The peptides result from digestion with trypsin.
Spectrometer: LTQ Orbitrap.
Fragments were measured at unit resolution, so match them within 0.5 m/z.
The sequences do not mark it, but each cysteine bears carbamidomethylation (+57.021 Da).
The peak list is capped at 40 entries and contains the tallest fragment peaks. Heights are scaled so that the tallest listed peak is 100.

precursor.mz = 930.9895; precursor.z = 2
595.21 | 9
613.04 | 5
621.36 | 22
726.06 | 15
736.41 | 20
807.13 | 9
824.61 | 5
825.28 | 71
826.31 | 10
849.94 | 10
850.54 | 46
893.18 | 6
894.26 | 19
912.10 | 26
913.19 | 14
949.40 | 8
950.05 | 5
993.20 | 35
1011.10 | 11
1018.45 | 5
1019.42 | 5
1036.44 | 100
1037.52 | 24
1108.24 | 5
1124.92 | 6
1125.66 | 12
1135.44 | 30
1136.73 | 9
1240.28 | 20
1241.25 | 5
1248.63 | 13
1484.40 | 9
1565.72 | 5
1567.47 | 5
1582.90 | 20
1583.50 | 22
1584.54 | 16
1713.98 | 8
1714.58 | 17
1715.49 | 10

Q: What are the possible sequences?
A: GVDDILLVSVNDPFVMK - 99%

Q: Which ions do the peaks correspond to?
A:
b6-H2O	595.21
b6	613.04
y5	621.36
b7	726.06
y6	736.41
b8-H2O	807.13
b8	825.28
b8 13C	826.31
y7	850.54
b9-H2O	894.26
b9	912.10
b9 13C	913.19
y8	949.40
b10-H2O	993.20
y9-H2O	1018.45
y9	1036.44
y9 13C	1037.52
b11-NH3	1108.24
b11	1125.66
y10	1135.44
b12	1240.28
b12 13C	1241.25
y11	1248.63
b14	1484.40
b15-H2O	1565.72
b15	1583.50
b15 13C	1584.54
b16	1714.58
b16 13C	1715.49